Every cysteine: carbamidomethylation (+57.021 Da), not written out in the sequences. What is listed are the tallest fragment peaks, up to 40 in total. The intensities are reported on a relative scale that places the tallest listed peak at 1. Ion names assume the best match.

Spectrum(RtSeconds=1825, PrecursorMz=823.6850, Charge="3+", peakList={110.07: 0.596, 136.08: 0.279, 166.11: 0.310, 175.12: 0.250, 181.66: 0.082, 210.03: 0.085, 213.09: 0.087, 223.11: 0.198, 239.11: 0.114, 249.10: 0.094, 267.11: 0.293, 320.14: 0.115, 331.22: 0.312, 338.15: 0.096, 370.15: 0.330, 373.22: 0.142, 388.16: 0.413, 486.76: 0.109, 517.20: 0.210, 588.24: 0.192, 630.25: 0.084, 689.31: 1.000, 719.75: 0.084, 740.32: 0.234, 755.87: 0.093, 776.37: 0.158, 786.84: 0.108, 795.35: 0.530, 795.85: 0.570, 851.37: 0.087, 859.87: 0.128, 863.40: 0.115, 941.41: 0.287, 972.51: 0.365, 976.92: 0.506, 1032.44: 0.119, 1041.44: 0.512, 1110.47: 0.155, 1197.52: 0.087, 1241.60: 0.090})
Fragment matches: 175.12 (y1+ +R); 331.22 (y2+ +R); 166.11 (y2++); 689.31 (y12++); 795.35 (y14++ +PD); 859.87 (y15++ +E); 941.41 (y16++ +Y); 976.92 (y17++ +A); 1041.44 (y18++ +E); 740.32 (y19+++ +H); 388.16 (b3+ +SYH); 517.20 (b4+ +E); 588.24 (b5+ +A); 776.37 (y6-NH3+); 863.40 (y7-NH3+); 1197.52 (y11-NH3+); 786.84 (y14-NH3++); 1032.44 (y18-H2O++); 370.15 (b3-H2O+); 223.11 (a2+); 213.09 (PD internal); 239.11 (HE-CO internal); 249.10 (HE-H2O internal); 267.11 (HE internal); 320.14 (HEA-H2O internal); 338.15 (HEA internal); 110.07 (H immonium); 136.08 (Y immonium); 795.85 (y14++ isotope)
Proposed sequence: SYHEAYEPDYGGGYSPSYDRR
Conf.: 0.90
Theoretical neutral mass: 2468.0305 Da
Backbone bonds with an ion: 9 of 20
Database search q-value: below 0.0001
From protein: Tight junction protein 2 (Tjp2, Q9Z0U1)
Location: 225-245
Species: Mus musculus

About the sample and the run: Species of origin: Mus musculus. Proteins were cut into peptides with trypsin. Run on Orbitrap Eclipse, fragmented with HCD.